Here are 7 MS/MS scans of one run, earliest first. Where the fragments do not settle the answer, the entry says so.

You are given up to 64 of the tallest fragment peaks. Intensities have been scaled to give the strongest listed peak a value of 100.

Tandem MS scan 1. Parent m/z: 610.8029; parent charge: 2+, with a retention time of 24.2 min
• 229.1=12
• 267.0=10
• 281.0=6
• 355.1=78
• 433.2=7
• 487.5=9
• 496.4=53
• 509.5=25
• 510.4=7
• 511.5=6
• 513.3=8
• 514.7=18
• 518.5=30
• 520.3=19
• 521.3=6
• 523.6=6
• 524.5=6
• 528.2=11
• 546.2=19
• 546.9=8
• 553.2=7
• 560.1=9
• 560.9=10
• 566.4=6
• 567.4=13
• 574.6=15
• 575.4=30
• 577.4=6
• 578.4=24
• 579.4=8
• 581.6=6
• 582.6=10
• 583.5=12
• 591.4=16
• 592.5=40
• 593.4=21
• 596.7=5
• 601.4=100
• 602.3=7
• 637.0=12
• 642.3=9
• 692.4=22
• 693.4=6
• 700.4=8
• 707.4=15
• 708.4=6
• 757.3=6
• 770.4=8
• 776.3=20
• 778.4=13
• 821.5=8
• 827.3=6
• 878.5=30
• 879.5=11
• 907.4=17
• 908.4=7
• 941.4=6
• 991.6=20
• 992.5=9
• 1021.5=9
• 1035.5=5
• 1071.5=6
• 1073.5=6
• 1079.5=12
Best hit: VEIGETASNSGR picked at isotope +1 (confidence 99%)
Mods: none
Ion assignments: 229.1 = b2; 433.2 = y4; 496.4 = y10 2+; 520.3 = y5; 521.3 = y5 isotope; 560.9 = y11 2+; 591.4 = y6; 601.4 = prec-H2O 2+; 692.4 = y7; 693.4 = y7 isotope; 700.4 = b7; 770.4 = b8-NH3; 821.5 = y8; 878.5 = y9; 879.5 = y9 isotope; 991.6 = y10; 992.5 = y10 isotope

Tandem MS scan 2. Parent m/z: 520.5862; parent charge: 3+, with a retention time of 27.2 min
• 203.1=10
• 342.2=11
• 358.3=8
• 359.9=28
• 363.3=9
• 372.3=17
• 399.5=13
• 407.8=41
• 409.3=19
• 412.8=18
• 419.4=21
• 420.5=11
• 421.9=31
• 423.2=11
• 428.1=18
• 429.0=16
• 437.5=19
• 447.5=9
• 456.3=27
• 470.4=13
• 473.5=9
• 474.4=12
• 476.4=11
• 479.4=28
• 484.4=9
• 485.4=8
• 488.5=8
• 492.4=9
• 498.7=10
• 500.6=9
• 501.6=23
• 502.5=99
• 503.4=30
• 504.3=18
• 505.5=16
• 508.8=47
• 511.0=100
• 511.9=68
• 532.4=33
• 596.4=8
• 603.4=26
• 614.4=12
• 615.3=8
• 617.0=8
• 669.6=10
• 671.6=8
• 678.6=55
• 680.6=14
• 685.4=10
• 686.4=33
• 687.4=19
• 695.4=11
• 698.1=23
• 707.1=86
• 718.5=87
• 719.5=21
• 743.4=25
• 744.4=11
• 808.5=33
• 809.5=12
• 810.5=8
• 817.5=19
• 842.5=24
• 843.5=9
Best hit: FGSNHAEVN(+0.98)AINSAK (confidence 99%)
Mods: deamidation on N9 | Error: -0.5 ppm
Ion assignments: 359.9 = y7 2+; 372.3 = b7 2+; 409.3 = y8 2+; 419.4 = y4; 421.9 = b8 2+; 479.4 = b9 2+; 532.4 = y5; 596.4 = b6-H2O; 603.4 = y6; 614.4 = b6; 678.6 = y13 2+; 707.1 = y14 2+; 718.5 = y7; 719.5 = y7 isotope; 743.4 = b7; 744.4 = b7 isotope; 817.5 = y8; 842.5 = b8; 843.5 = b8 isotope

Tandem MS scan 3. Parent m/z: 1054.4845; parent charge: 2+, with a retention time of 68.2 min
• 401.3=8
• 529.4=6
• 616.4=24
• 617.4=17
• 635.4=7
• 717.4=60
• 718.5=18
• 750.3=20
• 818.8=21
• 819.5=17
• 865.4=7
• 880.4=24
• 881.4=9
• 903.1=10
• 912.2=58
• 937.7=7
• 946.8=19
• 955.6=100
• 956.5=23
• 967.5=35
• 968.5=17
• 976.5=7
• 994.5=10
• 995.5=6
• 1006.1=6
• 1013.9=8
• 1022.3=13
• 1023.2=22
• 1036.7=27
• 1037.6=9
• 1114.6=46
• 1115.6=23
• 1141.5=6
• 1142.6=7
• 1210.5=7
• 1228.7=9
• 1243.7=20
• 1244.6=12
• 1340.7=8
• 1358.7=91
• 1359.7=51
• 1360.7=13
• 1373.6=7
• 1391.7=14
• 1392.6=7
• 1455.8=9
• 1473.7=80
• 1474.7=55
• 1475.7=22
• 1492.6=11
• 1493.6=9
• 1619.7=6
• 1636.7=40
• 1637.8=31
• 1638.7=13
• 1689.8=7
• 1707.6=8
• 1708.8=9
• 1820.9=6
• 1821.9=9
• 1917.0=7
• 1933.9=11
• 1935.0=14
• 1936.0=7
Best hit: VVSWYDN(+0.98)EM(+15.99)SYTSQLIR (confidence 99%)
Mods: deamidation on N7 and oxidation on M9 | Error: -1.1 ppm
Ion assignments: 401.3 = y3; 529.4 = y4; 616.4 = y5; 635.4 = b5; 717.4 = y6; 718.5 = y6 isotope; 750.3 = b6; 818.8 = y13 2+; 865.4 = b7; 880.4 = y7; 881.4 = y7 isotope; 903.1 = y14-H2O 2+; 912.2 = y14 2+; 955.6 = y15 2+; 967.5 = y8; 968.5 = y8 isotope; 976.5 = b8-H2O; 994.5 = b8; 995.5 = b8 isotope; 1114.6 = y9; 1115.6 = y9 isotope; 1141.5 = b9; 1210.5 = b10-H2O; 1243.7 = y10; 1244.6 = y10 isotope; 1340.7 = y11-H2O; 1358.7 = y11; 1359.7 = y11 isotope; 1373.6 = b11-H2O; 1391.7 = b11; 1392.6 = b11 isotope; 1473.7 = y12; 1474.7 = y12 isotope; 1492.6 = b12; 1493.6 = b12 isotope; 1619.7 = y13-NH3; 1636.7 = y13; 1637.8 = y13 isotope; 1689.8 = b14-H2O; 1707.6 = b14; 1820.9 = b15; 1917.0 = b16-NH3; 1933.9 = b16; 1935.0 = b16 isotope

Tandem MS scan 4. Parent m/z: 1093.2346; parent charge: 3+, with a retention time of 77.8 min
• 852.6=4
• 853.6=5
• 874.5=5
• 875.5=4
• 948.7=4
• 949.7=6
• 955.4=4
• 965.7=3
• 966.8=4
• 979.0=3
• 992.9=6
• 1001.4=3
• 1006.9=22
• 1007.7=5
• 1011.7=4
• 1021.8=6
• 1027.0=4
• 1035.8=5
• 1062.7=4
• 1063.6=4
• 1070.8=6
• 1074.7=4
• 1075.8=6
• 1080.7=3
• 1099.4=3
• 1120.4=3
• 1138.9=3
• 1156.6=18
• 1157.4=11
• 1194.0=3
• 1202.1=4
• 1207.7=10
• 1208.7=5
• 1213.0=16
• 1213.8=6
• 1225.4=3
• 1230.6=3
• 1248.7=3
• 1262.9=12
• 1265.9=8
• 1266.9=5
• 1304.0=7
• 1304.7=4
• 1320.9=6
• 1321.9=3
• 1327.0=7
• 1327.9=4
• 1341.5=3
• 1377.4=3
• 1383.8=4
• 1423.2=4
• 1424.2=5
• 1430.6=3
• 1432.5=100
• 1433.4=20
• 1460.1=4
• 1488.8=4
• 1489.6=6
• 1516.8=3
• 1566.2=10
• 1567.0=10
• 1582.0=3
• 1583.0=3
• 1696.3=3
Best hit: NGELPIEVLN(+0.98)GKPGYINFLDAFNSWQLVK picked at isotope +1 (confidence 70%)
Ion assignments: 852.6 = b8; 874.5 = y7; 965.7 = b9; 1006.9 = y17 2+; 1021.8 = y8; 1070.8 = y18 2+; 1074.7 = y9-H2O; 1080.7 = b10; 1099.4 = y19 2+; 1156.6 = y20 2+; 1207.7 = y10; 1208.7 = y10 isotope; 1213.0 = y21 2+; 1262.9 = y22 2+; 1265.9 = b12; 1266.9 = b12 isotope; 1320.9 = y11; 1321.9 = y11 isotope; 1383.8 = y24 2+; 1432.5 = y25 2+; 1566.2 = b28 2+; 1583.0 = b15

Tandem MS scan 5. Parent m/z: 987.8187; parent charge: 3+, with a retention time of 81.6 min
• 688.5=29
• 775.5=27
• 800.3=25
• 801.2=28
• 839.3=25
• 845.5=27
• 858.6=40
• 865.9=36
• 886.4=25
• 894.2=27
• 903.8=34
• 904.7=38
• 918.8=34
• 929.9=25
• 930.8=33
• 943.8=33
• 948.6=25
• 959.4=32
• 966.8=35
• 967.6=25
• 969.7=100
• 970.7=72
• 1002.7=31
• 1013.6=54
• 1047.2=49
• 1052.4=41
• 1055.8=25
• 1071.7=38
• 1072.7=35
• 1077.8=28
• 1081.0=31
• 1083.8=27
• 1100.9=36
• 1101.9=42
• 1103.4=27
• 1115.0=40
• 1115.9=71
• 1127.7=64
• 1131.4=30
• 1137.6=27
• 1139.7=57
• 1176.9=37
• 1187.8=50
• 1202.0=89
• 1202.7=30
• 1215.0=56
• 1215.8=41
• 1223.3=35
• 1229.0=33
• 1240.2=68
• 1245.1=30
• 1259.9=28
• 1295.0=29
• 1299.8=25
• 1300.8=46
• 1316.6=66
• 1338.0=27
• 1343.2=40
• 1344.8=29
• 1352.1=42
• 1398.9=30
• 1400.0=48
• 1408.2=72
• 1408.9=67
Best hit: IEEKEEDEDLLWSMLN(+0.98)QAVEDALIK (confidence 40%); or IEEKEEDEDLLWSMLNQ(+0.98)AVEDALIK (confidence 20%); or IEEKEEDEDLLWSMLNQAVEDALIK picked at isotope +1 (confidence 15%)
Ion assignments, assuming the first: 688.5 = y6; 800.3 = b13-H2O 2+; 845.5 = a7; 858.6 = y8; 1002.7 = b8; 1083.8 = y10-H2O; 1101.9 = y10; 1137.6 = b19 2+; 1215.0 = y11; 1215.8 = y11 isotope; 1259.9 = b21 2+; 1352.1 = b23 2+

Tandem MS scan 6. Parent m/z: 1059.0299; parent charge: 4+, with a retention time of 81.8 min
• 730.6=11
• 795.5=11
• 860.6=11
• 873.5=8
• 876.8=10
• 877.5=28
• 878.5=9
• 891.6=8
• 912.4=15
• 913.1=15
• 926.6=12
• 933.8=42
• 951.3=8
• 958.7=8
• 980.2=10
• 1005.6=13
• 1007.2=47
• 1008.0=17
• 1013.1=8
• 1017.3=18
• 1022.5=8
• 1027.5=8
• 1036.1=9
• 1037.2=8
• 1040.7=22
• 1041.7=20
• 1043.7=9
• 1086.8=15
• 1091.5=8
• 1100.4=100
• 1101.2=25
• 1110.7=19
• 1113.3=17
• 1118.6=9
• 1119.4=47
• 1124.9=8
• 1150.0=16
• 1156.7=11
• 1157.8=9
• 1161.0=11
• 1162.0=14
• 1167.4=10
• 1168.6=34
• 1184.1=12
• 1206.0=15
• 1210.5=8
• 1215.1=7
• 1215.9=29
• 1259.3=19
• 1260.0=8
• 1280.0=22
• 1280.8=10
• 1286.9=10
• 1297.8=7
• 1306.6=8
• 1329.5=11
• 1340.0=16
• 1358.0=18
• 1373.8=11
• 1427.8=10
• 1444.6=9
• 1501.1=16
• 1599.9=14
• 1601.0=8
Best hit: LFINELFPVSEDLGVEMVWFNDTQN(+0.98)PVEIITEHIDK picked at isotope +1 (confidence 35%); or LFINELFPVSEDLGVEMVWFN(+0.98)DTQNPVEIITEHIDK picked at isotope +1 (confidence 20%); or LFINELFPVSEDLGVEMVWFNDTQNPVEIITEHIDK picked at isotope +2 (confidence 20%); or LFINELFPVSEDLGVEMVWFNDTQ(+0.98)NPVEIITEHIDK picked at isotope +1 (confidence 10%)
Ion assignments, assuming the first: 730.6 = b6; 877.5 = b7; 878.5 = b7 isotope; 933.8 = y16 2+; 1017.3 = b18 2+; 1100.4 = y18 2+; 1119.4 = y29 3+; 1150.0 = y19 2+; 1168.6 = y30 3+; 1215.9 = y20 2+; 1280.0 = y21 2+; 1329.5 = y22 2+; 1358.0 = y23 2+; 1373.8 = y35 3+

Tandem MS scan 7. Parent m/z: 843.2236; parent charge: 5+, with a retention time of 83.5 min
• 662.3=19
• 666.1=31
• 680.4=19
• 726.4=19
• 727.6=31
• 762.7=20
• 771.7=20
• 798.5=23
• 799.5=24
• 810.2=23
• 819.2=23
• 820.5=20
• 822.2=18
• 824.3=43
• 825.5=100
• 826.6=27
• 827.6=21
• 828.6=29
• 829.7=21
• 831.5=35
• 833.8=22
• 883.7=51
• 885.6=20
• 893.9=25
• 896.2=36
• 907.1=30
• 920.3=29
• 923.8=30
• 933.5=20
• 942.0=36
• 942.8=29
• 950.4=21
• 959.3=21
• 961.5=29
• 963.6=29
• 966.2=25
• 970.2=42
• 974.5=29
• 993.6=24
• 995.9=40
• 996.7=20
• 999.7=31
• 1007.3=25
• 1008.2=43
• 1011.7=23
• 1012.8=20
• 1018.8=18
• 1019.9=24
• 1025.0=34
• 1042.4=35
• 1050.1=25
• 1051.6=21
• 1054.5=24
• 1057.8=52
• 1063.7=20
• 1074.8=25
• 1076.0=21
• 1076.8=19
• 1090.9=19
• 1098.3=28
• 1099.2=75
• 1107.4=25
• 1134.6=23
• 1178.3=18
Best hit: TPGDLTFEIINELVDEIVVVEETEIAESILFMMESQK picked at isotope +1 (confidence 55%)
Ion assignments: 974.5 = b9; 1008.2 = y17 2+; 1057.8 = y18 2+; 1099.2 = b20 2+

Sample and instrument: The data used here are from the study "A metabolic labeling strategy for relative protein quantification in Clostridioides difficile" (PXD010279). The sample comes from Clostridioides difficile 630. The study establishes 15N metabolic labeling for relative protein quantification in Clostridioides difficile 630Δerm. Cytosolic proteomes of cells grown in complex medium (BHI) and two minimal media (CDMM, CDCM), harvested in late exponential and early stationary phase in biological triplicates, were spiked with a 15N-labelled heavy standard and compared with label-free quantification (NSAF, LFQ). Recorded for this sample: strain: 630Δerm; material: cells; extract: cytosolic protein fraction; medium: brain heart infusion (BHI) complex medium; time: late exponential phase; internal standard: 15N-labelled cells grown on 15N-CDCM. enzyme=trypsin. Tandem mass spectra were obtained on LTQ Orbitrap Velos by means of CID fragmentation. Fragment tolerance: 0.5 m/z.